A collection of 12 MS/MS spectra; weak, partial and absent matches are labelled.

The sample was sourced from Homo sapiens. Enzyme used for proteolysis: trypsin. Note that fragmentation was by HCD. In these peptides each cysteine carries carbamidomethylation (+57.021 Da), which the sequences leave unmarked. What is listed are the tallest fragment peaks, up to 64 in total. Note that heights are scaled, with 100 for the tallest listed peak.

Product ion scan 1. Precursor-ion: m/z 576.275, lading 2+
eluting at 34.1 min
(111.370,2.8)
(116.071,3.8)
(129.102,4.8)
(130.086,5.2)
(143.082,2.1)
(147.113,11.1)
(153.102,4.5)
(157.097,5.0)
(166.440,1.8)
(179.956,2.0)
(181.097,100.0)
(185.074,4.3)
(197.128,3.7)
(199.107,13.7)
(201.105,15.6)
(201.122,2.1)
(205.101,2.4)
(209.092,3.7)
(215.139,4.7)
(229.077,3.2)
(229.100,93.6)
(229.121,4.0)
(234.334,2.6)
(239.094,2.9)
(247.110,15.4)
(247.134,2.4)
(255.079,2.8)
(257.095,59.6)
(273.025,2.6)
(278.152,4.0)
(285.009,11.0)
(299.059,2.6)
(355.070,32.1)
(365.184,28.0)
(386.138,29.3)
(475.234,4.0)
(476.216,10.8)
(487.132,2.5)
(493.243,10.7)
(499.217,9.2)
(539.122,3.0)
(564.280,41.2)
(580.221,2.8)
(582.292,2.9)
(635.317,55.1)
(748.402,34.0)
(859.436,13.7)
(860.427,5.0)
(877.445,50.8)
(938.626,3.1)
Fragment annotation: y1 +K = 147.113; y2 +M = 278.152; y3 +S = 365.184; y4 +Q = 493.243; y5 +A = 564.280; y6 +A = 635.317; y7 +L = 748.402; y8 +E = 877.445; y1-18 = 129.102; y1-17 = 130.086; y4-18 = 475.234; y4-17 = 476.216; y8-18 = 859.436; b2-18 = 257.095; b3-18 = 386.138; b4-18 = 499.217; a1 = 116.071; a2 = 247.110; int. AA = 143.082
Shortlist:
1) [Acetyl]-TMELAAQSMK 99%
Molecular formula: C47H82N12O17S2 | Observed mass: 1150.535 Da

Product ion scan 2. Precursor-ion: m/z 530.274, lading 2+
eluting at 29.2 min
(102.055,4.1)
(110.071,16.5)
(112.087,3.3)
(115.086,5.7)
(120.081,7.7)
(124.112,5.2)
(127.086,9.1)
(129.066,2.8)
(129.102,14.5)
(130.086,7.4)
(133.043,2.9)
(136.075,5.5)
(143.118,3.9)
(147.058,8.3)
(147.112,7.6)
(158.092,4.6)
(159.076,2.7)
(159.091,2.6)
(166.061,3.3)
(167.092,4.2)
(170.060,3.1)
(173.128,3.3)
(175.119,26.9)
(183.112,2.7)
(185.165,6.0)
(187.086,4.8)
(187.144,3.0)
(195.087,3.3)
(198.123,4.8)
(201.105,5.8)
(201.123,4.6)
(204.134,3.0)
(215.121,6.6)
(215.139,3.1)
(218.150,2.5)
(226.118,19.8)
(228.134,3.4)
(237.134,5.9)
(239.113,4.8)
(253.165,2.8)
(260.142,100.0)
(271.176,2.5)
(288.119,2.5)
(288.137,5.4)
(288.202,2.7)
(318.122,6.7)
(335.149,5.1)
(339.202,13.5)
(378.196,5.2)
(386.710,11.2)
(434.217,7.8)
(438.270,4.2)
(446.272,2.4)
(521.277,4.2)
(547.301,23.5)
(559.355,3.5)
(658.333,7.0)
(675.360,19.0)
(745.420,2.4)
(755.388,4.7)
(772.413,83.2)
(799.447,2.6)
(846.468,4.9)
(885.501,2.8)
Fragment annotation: y1 +R = 175.119; y2 +C = 335.149; y3 +V = 434.217; y4 +L = 547.301; y5 +Q = 675.360; y6 +P = 772.413; y6^2 = 386.710; y7 +L = 885.501; b2 +[Carbamyl]-ML = 288.137; y1-17 = 158.092; y2-17 = 318.122; y5-17 = 658.333; y6-17 = 755.388; y6-17^2 = 378.196; a1 = 147.058; a2 = 260.142; int. PQ-28 = 198.123; int. PQ = 226.118; int. LPQ = 339.202; int. PQLV = 438.270; Imm-R-17 = 112.087; Imm-C(cam) = 133.043
Shortlist:
1) [Carbamyl]-MLPQLVCR 99%
Molecular formula: C44H78N14O12S2 | Observed mass: 1058.533 Da

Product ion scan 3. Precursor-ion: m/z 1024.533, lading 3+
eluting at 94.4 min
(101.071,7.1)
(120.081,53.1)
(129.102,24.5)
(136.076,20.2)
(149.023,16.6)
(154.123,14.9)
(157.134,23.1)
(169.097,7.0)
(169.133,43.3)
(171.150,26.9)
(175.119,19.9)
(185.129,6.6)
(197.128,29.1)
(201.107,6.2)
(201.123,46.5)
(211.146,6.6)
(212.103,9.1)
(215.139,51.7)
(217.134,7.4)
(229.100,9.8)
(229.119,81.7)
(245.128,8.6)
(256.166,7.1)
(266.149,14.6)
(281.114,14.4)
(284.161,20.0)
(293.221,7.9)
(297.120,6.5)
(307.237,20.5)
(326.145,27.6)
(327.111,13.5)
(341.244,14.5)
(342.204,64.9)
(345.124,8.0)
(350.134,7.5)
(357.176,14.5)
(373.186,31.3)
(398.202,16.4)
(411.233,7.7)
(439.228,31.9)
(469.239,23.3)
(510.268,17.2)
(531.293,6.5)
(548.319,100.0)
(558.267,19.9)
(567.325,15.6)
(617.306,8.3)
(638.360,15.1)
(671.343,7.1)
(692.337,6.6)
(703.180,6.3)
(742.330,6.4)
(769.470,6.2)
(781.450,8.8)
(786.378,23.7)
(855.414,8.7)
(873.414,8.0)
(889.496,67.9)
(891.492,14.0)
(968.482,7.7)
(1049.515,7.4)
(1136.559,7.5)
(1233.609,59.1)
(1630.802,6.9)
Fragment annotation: y1 +R = 175.119; y4 +PLY = 548.319; y7 +PMI = 889.496; y8 +C = 1049.515; y9 +S = 1136.559; y10 +P = 1233.609; y10^2 = 617.306; y14 = 1630.802; b2 +DI = 229.119; b3 +L = 342.204; y4-17 = 531.293; y4-17^2 = 266.149; a2 = 201.123; int. PV-28 = 169.133; int. PV = 197.128; int. PM-28 = 201.107; int. LP = 211.146; int. NP = 212.103; int. PF-28 = 217.134; int. PM = 229.100; int. PF = 245.128; int. PVS = 284.161; int. PSC-18 = 327.111; int. PSC = 345.124; int. QLD = 357.176; int. PFQ = 373.186; int. PVSN = 398.202; int. PFQGQ = 558.267; Imm-Q = 101.071; Imm-F = 120.081; Imm-Y = 136.076
Shortlist:
1) DILLPFQGQLDSIPVSNPSCPMIPLYR picked at isotope +1 90%
Molecular formula: C139H220N34O40S2 | Observed mass: 3070.577 Da (M+1 peak)

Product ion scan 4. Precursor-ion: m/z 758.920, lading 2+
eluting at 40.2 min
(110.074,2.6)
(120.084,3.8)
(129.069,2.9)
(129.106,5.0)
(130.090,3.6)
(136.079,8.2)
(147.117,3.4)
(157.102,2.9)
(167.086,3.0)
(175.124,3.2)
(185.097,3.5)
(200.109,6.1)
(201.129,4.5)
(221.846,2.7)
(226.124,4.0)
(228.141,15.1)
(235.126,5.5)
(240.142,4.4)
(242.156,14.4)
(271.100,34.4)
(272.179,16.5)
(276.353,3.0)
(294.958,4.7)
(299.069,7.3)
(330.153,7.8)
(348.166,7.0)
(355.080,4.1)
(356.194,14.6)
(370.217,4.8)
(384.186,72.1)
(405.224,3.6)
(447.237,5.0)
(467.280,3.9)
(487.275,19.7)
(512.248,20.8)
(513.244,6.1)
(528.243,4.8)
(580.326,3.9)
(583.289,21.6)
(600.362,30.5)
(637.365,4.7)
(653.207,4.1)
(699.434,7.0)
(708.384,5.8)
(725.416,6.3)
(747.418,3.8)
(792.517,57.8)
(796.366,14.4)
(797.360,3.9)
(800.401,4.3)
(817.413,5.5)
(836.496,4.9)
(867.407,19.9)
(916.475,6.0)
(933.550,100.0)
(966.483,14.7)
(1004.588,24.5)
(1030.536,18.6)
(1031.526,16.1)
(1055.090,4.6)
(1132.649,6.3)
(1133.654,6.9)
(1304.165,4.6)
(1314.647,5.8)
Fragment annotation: b8-18 = 800.401; Imm-H = 110.074
Shortlist:
1) EAALQAPHVLSQPR 60%
Observed mass: 1515.825 Da

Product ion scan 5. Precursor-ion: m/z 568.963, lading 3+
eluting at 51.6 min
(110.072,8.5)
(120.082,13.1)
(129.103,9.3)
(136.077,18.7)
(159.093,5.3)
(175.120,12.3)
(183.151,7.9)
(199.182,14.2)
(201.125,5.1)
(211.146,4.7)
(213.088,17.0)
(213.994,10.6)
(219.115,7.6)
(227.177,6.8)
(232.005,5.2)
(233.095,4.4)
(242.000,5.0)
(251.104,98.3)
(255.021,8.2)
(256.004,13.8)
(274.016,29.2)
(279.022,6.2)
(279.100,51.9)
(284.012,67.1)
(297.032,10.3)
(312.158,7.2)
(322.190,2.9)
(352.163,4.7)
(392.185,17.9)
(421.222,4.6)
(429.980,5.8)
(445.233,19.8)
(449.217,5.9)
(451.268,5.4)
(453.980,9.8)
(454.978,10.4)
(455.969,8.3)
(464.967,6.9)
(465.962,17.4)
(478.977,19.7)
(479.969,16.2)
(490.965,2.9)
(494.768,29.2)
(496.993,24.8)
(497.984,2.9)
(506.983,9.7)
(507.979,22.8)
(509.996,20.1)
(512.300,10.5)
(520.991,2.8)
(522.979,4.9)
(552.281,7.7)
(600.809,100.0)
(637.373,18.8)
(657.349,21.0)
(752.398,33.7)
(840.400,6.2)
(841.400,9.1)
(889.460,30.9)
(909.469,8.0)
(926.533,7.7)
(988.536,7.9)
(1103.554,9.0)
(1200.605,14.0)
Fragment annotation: y1 +R = 175.120; y3 +LY = 451.268; y5 +SV = 637.373; y6 +D = 752.398; y7 +H = 889.460; y7^2 = 445.233; y8 +V = 988.536; y8^2 = 494.768; y9 +D = 1103.554; y9^2 = 552.281; y10 +P = 1200.605; y10^2 = 600.809; y11^2 +L = 657.349; b2 +DY = 279.100; b3 +L = 392.185; a2 = 251.104; int. LP-28 = 183.151; int. LL-28 = 199.182; int. LP = 211.146; int. PD = 213.088; int. LL = 227.177; int. PDV = 312.158; int. DVH = 352.163; int. PDVH = 449.217; Imm-H = 110.072; Imm-Y = 136.077
Shortlist:
1) DYLLPDVHDSVLYR 99%
Molecular formula: C78H117N19O24 | Observed mass: 1703.867 Da

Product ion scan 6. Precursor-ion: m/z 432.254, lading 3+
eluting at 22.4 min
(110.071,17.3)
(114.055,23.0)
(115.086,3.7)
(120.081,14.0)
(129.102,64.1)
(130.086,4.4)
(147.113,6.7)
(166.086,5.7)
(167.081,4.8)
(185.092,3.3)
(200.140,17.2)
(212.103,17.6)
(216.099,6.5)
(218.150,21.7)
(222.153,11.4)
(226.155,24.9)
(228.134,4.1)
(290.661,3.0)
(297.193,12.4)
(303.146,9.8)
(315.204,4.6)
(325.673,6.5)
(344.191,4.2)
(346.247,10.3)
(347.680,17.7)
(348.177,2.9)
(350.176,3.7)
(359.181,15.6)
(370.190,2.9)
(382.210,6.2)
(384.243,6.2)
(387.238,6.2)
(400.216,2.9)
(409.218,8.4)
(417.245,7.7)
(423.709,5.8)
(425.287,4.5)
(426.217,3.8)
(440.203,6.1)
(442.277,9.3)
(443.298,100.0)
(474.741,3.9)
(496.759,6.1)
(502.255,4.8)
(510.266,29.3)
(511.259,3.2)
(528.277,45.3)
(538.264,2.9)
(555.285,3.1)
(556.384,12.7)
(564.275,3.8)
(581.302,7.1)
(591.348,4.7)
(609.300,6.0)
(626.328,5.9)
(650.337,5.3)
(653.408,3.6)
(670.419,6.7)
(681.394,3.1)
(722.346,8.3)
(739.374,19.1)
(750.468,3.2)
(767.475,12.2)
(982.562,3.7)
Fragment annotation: y1 +K = 147.113; y2 +A = 218.150; y3 +K = 346.247; y4 +P = 443.298; y4^2 = 222.153; y5 +I = 556.384; y6 +N = 670.419; y7 +P = 767.475; y7^2 = 384.243; y9 +SQ = 982.562; y11^2 +AK = 591.348; b1 +[Acetyl]-A = 114.055; b2 +A = 185.092; b4 +KS = 400.216; b5 +Q = 528.277; b7 +PN = 739.374; b7^2 = 370.190; y1-18 = 129.102; y1-17 = 130.086; y2-18 = 200.140; y4-18 = 425.287; b2-18 = 167.081; b4-18 = 382.210; b5-18 = 510.266; b7-17 = 722.346; int. PN = 212.103; int. SQ = 216.099; int. PK = 226.155; int. NI = 228.134; int. PKA = 297.193; int. KSQ = 344.191
Shortlist:
1) [Acetyl]-AAKSQPNIPKAK 99%
Molecular formula: C57H99N17O17 | Observed mass: 1293.740 Da

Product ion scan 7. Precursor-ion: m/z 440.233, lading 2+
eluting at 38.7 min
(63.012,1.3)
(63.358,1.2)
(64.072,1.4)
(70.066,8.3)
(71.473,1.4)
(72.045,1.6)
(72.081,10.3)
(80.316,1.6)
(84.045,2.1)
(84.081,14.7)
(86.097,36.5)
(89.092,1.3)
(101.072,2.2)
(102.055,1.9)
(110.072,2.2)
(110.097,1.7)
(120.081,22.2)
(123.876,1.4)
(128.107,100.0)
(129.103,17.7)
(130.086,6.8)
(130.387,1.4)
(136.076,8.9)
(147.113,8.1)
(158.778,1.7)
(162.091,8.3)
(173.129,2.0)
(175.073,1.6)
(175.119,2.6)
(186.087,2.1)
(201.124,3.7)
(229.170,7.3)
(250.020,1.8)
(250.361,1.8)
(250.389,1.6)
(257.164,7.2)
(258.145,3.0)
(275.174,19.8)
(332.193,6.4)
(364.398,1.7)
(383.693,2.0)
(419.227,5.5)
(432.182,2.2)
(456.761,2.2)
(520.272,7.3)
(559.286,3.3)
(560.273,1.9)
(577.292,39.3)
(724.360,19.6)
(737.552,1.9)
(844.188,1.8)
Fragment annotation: y1 +K = 147.113; y2 +Q = 275.174; y3 +G = 332.193; y4 +S = 419.227; y5 +T = 520.272; y6 +G = 577.292; y7 +F = 724.360; y1-18 = 129.103; y1-17 = 130.086; y2-17 = 258.145; y6-18 = 559.286; y6-17 = 560.273; a1 = 128.107; int. GQ = 186.087; Imm-Q-17 = 84.045; Imm-K-17 = 84.081; Imm-L/I = 86.097; Imm-Q = 101.072; Imm-F = 120.081
Shortlist:
1) [Acetyl]-LFGTSGQK 99%
Molecular formula: C39H62N10O13 | Observed mass: 878.451 Da

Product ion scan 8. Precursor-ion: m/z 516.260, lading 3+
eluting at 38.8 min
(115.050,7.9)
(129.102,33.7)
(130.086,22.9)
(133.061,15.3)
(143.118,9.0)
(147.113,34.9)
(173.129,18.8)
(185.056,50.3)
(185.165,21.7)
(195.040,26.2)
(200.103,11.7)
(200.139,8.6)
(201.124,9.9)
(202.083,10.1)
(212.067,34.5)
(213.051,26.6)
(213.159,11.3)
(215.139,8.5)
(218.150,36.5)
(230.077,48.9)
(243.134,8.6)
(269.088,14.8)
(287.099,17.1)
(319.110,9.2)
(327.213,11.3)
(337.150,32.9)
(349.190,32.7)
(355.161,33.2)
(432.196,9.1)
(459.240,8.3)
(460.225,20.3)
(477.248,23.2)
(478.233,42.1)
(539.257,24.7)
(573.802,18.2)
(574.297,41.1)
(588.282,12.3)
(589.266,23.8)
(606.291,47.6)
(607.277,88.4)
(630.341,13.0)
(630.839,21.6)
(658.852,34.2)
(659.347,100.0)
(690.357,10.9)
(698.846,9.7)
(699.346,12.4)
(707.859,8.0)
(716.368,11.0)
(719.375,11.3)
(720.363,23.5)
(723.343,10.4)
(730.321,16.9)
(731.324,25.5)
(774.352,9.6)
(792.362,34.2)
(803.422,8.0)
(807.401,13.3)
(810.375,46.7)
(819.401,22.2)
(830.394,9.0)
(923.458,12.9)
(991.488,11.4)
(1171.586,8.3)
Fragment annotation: y1 +K = 147.113; y2 +A = 218.150; y3 +M = 349.190; y4 +Q = 477.248; y5 +E = 606.291; y6 +L = 719.375; y10^2 = 573.802; y11^2 +I = 630.341; y12^2 +G = 658.852; b2 +DN = 230.077; b3 +G = 287.099; y1-18 = 129.102; y1-17 = 130.086; y2-18 = 200.139; y2-17 = 201.124; y4-18 = 459.240; y4-17 = 460.225; y5-18 = 588.282; y5-17 = 589.266; b2-18 = 212.067; b2-17 = 213.051; b3-18 = 269.088; b5-17 = 539.257; b7-17 = 723.343; b8-17 = 810.375; b9-17 = 923.458; a2 = 202.083; int. LE-28 = 215.139; int. LE = 243.134; int. GIR = 327.213; y11^2+i = 630.839
Shortlist:
1) DNGIRPSSLEQMAK picked at isotope +1 85%
2) DNGIRPSSLEQ[Deamidated]MAK 5%
A deamidated peptide is hard to tell from a heavier isotope of the unmodified one.
Molecular formula: C63H108N20O23S | Observed mass: 1545.758 Da (M+1 peak)

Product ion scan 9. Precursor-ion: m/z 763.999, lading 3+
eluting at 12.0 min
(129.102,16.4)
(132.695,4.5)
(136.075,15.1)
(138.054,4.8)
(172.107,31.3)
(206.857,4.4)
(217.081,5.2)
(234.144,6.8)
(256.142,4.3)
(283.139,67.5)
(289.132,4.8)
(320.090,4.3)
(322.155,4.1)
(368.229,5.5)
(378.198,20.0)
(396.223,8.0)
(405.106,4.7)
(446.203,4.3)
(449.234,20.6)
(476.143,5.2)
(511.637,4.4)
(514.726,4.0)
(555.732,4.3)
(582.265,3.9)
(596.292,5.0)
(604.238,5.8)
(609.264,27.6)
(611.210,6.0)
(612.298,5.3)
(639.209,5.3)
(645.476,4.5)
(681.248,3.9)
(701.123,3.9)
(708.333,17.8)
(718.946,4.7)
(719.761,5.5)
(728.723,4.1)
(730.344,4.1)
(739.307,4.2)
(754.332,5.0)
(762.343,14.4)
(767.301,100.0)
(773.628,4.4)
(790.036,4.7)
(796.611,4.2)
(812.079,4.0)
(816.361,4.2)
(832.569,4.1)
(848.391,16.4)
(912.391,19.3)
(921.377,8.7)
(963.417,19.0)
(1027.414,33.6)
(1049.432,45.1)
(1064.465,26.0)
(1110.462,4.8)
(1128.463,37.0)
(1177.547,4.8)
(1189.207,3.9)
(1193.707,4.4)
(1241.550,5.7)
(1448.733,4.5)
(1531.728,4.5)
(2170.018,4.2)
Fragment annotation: y2 +SK = 234.144; y4 +GS = 378.198; y5 +A = 449.234; y6 +C = 609.264; y7 +V = 708.333; y9 +GM[Oxidation] = 912.391; y10 +D = 1027.414; y11 +T = 1128.463; y12 +I = 1241.550; y15^2 +PGQ = 762.343; b2 +KC = 289.132; b5 +EDA = 604.238; b6 +Y = 767.301; b8 +PG = 921.377; b9 +Q = 1049.432; y1-18 = 129.102; y9-64 = 848.391; y10-64 = 963.417; y11-64 = 1064.465; y11-18 = 1110.462; y11-18^2 = 555.732; y12-64 = 1177.547; y15-64^2 = 730.344; a6 = 739.307; int. TD = 217.081; int. PGQ = 283.139; int. DGM[Oxidation] = 320.090; int. PGQI = 396.223; int. CED = 405.106; int. YPGQ = 446.203; int. CEDA = 476.143; int. PGQITD = 612.298; Imm-Y = 136.075
Shortlist:
1) KCEDAYPGQITDGM[Oxidation]VCAGSSK 99%
Molecular formula: C92H148N26O36S3 | Observed mass: 2288.975 Da

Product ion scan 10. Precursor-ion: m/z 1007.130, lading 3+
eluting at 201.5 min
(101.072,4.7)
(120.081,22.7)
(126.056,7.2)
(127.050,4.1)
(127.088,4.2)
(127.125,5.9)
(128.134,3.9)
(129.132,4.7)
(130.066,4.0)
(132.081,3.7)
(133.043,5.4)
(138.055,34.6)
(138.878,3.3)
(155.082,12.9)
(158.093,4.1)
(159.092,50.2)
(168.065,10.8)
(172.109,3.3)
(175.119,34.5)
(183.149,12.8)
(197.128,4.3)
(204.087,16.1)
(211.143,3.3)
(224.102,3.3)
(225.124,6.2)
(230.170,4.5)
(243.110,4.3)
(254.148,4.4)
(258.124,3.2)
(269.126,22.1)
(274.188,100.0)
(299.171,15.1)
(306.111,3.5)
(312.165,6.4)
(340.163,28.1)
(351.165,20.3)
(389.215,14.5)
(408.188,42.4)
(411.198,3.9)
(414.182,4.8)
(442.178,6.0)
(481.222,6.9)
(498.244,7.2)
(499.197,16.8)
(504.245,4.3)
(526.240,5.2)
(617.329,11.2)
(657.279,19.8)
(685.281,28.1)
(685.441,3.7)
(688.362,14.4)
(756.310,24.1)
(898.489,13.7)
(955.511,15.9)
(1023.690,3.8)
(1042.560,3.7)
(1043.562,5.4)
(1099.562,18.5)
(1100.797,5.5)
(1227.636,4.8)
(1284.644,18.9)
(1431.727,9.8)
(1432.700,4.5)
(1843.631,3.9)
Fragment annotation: y1 +R = 175.119; y2 +V = 274.188; y3 +D = 389.215; y4 +D = 504.245; y5 +L = 617.329; y6 +A = 688.362; y8 +PI = 898.489; y9 +G = 955.511; y10 +S = 1042.560; y11 +G = 1099.562; y12 +Q = 1227.636; y13 +G = 1284.644; y14 +F = 1431.727; b3 +QLG = 299.171; y1-17 = 158.093; b2-17 = 225.124; b4-17 = 442.178; b5-17 = 499.197; b6-17 = 685.281; b7-17 = 756.310; a1 = 101.072; int. PG-28 = 127.088; int. PG = 155.082; int. PI-28 = 183.149; int. PI = 211.143; int. GQG = 243.110; int. WA = 258.124; Imm-F = 120.081; Imm-C(cam) = 133.043; Imm-W = 159.092
Shortlist:
1) QLGCGWAMSAPGN[Deamidated]AWFGQGSGPIALDDVR 60%
2) Q[Deamidated]LGCGWAMSAPGNAWFGQGSGPIALDDVR 30%
3) QLGCGWAMSAPGNAWFGQGSGPIALDDVR picked at isotope +1 5%
Observed mass: 3018.368 Da

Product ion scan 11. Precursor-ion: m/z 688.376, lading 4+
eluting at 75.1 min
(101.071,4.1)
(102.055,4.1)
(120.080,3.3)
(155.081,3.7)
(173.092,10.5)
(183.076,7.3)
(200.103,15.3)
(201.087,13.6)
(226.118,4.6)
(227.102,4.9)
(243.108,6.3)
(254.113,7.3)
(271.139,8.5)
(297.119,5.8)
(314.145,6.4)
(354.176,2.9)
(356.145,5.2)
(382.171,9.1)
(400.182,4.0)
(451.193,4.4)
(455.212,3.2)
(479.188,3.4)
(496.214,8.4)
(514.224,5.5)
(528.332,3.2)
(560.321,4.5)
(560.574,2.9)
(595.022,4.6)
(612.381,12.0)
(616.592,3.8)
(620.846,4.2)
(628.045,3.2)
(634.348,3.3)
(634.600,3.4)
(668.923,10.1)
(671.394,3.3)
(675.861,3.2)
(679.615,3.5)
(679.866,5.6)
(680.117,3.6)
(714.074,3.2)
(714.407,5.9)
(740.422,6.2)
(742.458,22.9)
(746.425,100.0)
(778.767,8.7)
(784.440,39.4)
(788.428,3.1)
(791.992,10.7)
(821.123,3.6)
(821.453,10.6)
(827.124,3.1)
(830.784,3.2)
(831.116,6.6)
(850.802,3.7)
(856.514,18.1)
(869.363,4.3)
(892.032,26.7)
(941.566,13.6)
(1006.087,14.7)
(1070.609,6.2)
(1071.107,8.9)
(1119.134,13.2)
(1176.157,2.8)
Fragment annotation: y11^2 = 612.381; y12^2 +L = 668.923; y13^2 +F = 742.458; y14^2 +V = 791.992; y14^3 = 528.332; y15^2 +E = 856.514; y16^2 +A = 892.032; y16^3 = 595.022; y17^2 +V = 941.566; y17^3 = 628.045; y18^2 +E = 1006.087; y19^2 +E = 1070.609; y19^3 = 714.074; y20^2 +P = 1119.134; y20^3 = 746.425; y21^2 +N = 1176.157; y21^3 = 784.440; y22^3 +Q = 827.124; y23^3 +A = 850.802; b2 +EA = 201.087; b4 +AQ = 400.182; b5 +N = 514.224; b8 +PEE = 869.363; b2-18 = 183.076; b3-18 = 254.113; b4-18 = 382.171; b5-18 = 496.214; a1 = 102.055; a2 = 173.092; int. AQ = 200.103; int. PE = 227.102; int. QN = 243.108; int. AAQ = 271.139; int. AQN = 314.145; int. PEE = 356.145; int. PEEV = 455.212; Imm-Q = 101.071; Imm-F = 120.080; y19^3+i = 714.407; y19^2+i = 1071.107
Shortlist:
1) EAAQNPEEVAEVFLTALRAPKPTLR 99%
Molecular formula: C122H200N34O38 | Observed mass: 2749.475 Da

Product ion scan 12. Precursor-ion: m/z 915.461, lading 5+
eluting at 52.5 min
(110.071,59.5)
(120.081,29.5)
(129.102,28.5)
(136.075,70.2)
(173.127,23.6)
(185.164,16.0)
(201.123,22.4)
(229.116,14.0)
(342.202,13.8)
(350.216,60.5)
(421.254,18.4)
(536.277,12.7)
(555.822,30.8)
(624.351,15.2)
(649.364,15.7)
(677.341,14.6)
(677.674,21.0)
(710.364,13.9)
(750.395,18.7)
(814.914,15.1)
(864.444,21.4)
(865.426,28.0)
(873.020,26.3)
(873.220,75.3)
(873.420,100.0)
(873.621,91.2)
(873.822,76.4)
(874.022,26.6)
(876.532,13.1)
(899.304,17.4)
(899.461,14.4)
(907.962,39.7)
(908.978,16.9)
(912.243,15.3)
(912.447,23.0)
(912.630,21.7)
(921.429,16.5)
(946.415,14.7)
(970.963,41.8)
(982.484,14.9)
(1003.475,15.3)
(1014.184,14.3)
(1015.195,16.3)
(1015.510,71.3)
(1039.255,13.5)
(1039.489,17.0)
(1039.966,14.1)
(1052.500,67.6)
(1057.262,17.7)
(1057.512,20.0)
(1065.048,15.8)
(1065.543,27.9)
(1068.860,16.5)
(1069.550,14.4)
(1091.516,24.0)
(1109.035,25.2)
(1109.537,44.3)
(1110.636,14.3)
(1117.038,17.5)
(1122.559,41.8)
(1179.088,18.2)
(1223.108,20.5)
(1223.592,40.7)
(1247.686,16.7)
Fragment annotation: y7 = 876.532; y9 +PH = 1110.636; y9^2 = 555.822; y10 +H = 1247.686; y10^2 = 624.351; y12^2 +HD = 750.395; y13^2 +E = 814.914; y14^2 +V = 864.444; y15^2 +S = 907.962; y17^2 +SQ = 1015.510; y17^3 = 677.341; y18^2 +V = 1065.048; y18^3 = 710.364; y19^2 +D = 1122.559; y20^2 +I = 1179.088; y27^3 = 1014.184; y38^5 = 873.020; b3 +LVH = 350.216; b4 +A = 421.254; b5 +D = 536.277; b6 +L = 649.364; b8 +SE = 865.426; b17^2 = 921.429; b18^2 +V = 970.963; b19^2 +Y = 1052.500; b20^2 +I = 1109.035; b22^2 +ID = 1223.108; b27^3 = 982.484; b30^3 +EHD = 1109.537; y1-18 = 129.102; y15-17^2 = 899.461; a2 = 185.164; int. LS-28 = 173.127; int. LS = 201.123; int. DL = 229.116; int. IID = 342.202; Imm-H = 110.071; Imm-F = 120.081; Imm-Y = 136.075; y17^3+i = 677.674; y38^5+i = 873.220; y38^5+2i = 873.420; y38^5+3i = 873.621; y18^2+i = 1065.543
Shortlist:
1) LVHADLSEFNMLYHGGGVYIIDVSQSVEHDHPHALEFLRK 99%
Molecular formula: C207H310N56O60S | Observed mass: 4572.269 Da